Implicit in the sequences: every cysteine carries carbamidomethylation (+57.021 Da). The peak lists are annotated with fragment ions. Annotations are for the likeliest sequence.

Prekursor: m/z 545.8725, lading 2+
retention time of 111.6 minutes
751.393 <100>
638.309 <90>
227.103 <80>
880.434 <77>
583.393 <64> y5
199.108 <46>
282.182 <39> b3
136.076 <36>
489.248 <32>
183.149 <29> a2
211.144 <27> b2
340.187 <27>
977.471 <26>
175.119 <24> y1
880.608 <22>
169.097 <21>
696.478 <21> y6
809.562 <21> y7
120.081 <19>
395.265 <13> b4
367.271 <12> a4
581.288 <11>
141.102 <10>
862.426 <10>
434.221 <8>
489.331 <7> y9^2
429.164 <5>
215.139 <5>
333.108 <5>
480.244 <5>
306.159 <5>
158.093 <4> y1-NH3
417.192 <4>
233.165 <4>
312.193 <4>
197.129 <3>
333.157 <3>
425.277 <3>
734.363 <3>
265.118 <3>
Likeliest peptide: LPALLPVLVR [99%]
Modified residues: none
Theoretical neutral mass: 1089.7274 Da
Matched intensity: 28%
Observed mass: 1089.730 Da
Order not shown by the fragments: P6-V9

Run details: The sample derives from Bombyx mori. Recorded for this sample: material: whole animal; time: egg, freshly laid (white); stage: egg. Cleaved with trypsin. MS instrument: Orbitrap Exploris 480 | fragmentation: HCD.